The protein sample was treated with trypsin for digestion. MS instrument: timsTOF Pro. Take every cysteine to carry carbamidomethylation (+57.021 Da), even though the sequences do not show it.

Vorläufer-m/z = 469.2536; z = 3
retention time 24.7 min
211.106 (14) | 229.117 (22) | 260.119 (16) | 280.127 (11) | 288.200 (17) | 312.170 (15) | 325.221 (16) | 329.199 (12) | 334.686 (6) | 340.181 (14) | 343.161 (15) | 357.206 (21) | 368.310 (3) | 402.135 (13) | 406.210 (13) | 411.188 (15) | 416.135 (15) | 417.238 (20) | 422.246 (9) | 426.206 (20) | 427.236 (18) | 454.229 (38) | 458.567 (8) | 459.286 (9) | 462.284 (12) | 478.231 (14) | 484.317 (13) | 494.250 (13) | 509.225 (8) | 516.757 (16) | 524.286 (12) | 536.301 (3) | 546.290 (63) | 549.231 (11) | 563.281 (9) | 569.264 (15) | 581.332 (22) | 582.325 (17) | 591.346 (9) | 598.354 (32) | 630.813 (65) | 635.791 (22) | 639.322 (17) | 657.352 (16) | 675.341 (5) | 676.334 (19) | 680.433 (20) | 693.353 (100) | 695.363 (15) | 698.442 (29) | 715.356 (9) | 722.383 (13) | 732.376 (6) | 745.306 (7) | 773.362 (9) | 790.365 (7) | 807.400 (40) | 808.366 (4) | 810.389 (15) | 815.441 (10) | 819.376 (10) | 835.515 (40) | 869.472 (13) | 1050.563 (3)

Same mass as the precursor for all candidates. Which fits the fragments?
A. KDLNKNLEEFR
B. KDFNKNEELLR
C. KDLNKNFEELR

It is C, KDLNKNFEELR.

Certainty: confident
Ion assignments: internal-DL = 229.117; y(2) = 288.200; b(3)-NH3 = 340.181; internal-DLN = 343.161; b(6)^2+ = 357.206; y(3) = 417.238; b(4)-NH3 = 454.229; y(8)-NH3^2+ = 516.757; y(4) = 546.290; b(5)-H2O = 581.332; b(5)-NH3 = 582.325; y(10)-NH3^2+ = 630.813; y(10)^2+ = 639.322; y(5)-H2O = 675.341; y(5)-NH3 = 676.334; y(5) = 693.353; y(6)-NH3 = 790.365; y(6) = 807.400